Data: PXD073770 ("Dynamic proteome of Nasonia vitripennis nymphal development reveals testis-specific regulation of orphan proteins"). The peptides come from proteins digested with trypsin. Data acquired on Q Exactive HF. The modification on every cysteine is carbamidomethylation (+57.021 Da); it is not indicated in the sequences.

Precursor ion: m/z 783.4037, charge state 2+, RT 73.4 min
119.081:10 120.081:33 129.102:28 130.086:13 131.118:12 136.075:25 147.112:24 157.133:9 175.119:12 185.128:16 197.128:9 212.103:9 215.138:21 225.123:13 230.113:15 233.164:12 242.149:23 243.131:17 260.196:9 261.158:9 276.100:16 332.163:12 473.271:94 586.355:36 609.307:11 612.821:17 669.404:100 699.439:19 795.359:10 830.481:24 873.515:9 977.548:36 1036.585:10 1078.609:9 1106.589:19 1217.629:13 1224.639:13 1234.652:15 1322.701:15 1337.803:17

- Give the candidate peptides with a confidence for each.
  LAM[Oxidation]QEFMILPTGAK (confidence 99%)

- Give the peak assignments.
  147.11 = y(1), 473.27 = y(5), 586.36 = y(6), 699.44 = y(7), 830.48 = y(8), 977.55 = y(9), 1106.59 = y(10), 1234.65 = y(11), 185.13 = b(2), 332.16 = b(3), 129.10 = y(1)-18, 130.09 = y(1)-17, 1217.63 = y(11)-17, 157.13 = a(2), 212.10 = internal TGA-18, 230.11 = internal TGA, 276.10 = internal M[Oxidation]Q, 120.08 = imm F